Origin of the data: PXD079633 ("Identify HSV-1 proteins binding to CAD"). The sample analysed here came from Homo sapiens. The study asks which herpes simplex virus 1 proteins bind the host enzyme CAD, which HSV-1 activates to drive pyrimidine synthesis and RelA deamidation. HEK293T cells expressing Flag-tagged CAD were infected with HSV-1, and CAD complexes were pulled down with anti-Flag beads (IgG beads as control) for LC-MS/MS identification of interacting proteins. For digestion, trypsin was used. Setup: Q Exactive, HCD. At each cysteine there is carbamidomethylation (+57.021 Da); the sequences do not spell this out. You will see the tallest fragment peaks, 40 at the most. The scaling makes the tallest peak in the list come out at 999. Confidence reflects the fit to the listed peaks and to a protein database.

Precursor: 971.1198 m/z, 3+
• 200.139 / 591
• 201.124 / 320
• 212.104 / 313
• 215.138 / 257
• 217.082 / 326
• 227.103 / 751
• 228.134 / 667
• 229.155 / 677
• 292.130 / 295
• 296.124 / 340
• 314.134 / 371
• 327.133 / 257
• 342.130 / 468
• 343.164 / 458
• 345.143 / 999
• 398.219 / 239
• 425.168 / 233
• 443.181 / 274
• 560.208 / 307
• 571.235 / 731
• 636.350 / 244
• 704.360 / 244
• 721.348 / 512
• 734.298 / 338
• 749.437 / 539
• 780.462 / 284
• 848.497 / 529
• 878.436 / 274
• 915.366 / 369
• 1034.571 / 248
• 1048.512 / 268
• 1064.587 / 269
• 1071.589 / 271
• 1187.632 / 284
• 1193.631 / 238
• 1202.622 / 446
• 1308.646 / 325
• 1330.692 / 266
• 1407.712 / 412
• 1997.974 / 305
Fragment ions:
b2+	201.12
internal-PES-H2O	296.12
internal-PES	314.13
y2+	345.14
internal-PESE	443.18
internal-PESEQ	571.24
b6+	636.35
b13++	704.36
internal-PESEQY	734.30
b7+	749.44
b8+	848.50
y7+	915.37
b10+	1034.57
b12+	1308.65
b13+	1407.71
Candidate: VTQHLGIVGECNVQYALNPESEQYY, 0.90
Modified residues: only the fixed ones
Precursor mass error: -4.1 ppm
Matched intensity: 40%
Observed mass: 2910.338 Da